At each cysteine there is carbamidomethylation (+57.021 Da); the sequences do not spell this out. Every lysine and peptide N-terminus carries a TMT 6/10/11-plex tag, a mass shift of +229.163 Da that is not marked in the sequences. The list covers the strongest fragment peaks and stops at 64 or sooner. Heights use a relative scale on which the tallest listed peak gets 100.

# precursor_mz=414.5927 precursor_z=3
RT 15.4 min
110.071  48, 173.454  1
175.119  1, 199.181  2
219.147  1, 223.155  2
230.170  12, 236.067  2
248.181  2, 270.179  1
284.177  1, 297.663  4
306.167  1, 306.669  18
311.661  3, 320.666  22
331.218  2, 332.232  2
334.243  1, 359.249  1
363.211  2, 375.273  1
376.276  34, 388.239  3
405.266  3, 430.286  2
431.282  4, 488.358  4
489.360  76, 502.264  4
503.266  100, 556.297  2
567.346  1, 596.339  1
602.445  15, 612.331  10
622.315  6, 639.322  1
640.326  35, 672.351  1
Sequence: TGN(+0.98)HILK (confidence 99%)
Modified residues: deamidation on N3; Molecular formula: C50[13C]8H98N12[15N]2O15
Ions assigned: 376.276 y1 +K, 489.360 y2 +L, 602.445 y3 +I, 331.218 b1 +T, 388.239 b2 +G, 503.266 b3 +N(+0.98), 640.326 b4 +H, 320.666 b4^2, 359.249 y1-NH3, 622.315 b4-H2O, 311.661 b4-H2O^2, 612.331 a4, 110.071 imm. H, 230.170 tag ion

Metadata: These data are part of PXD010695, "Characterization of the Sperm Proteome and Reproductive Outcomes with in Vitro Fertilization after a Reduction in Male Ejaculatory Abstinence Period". Taxon: Homo sapiens. The sample: material: sperm from semen; clinical group: normal. The enzyme used for digestion was trypsin. The spectra come from Orbitrap Fusion, and fragmentation was by HCD.